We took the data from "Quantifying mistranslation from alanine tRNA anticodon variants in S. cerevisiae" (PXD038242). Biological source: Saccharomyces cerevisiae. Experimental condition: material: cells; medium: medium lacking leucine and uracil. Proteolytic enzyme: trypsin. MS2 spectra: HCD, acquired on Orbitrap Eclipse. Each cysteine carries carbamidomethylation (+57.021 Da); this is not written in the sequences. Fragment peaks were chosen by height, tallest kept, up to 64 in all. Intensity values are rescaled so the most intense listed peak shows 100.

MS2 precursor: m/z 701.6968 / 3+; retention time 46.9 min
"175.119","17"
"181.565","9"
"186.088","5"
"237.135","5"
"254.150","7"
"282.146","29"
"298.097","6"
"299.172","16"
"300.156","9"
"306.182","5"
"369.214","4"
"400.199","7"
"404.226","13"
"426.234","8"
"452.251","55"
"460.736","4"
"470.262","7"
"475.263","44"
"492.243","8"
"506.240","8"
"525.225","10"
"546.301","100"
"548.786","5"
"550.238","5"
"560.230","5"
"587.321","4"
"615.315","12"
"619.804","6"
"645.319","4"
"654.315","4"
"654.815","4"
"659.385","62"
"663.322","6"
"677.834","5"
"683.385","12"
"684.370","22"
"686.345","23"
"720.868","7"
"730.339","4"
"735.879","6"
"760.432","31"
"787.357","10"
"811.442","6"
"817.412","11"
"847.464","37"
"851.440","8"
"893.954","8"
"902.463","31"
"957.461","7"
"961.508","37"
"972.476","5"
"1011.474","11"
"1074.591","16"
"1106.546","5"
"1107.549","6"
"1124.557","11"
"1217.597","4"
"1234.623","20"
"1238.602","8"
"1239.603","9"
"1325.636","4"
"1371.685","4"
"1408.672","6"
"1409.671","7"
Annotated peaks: 175.119 = y1 +R, 404.226 = y3 +TQ, 475.263 = y4 +A, 546.301 = y5 +A, 659.385 = y6 +L, 760.432 = y7 +T, 847.464 = y8 +S, 961.508 = y9 +N, 1074.591 = y10 +L, 1234.623 = y11 +C, 1371.685 = y12 +H, 686.345 = y12^2+, 735.879 = y13^2+ +V, 817.412 = y14^2+ +Y, 902.463 = y15^2+ +K[Acetyl], 300.156 = b2 +EK[Acetyl], 470.262 = b3 +K[Acetyl], 1217.597 = y11-NH3, 677.834 = y12-NH3^2+, 893.954 = y15-NH3^2+, 282.146 = b2-H2O, 452.251 = b3-H2O, 615.315 = b4-H2O, 851.440 = b6-H2O, 1011.474 = b7-H2O, 506.240 = b7-H2O^2+, 1124.557 = b8-H2O, 1238.602 = b9-H2O, 619.804 = b9-H2O^2+, 1325.636 = b10-H2O, 663.322 = b10-H2O^2+, 237.135 = VH internal, 298.097 = HC internal, 400.199 = YVH internal, 525.225 = HCLN internal, 560.230 = YVHC internal, 1239.603 = b9-H2O M+1
Call: EK[Acetyl]K[Acetyl]YVHCLNSTLAATQR
Probability correct: 90%
Runners-up: none
PTMs: acetylation on K2 and acetylation on K3
Theoretical neutral mass: 2102.0579 Da
Mass error: +5.1 ppm
Bond coverage: 14 of 16
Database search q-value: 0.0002
Taxon: Saccharomyces cerevisiae
Precursor neutral mass: 2102.069 Da
Order taken from the database: E1-K2, T15-Q16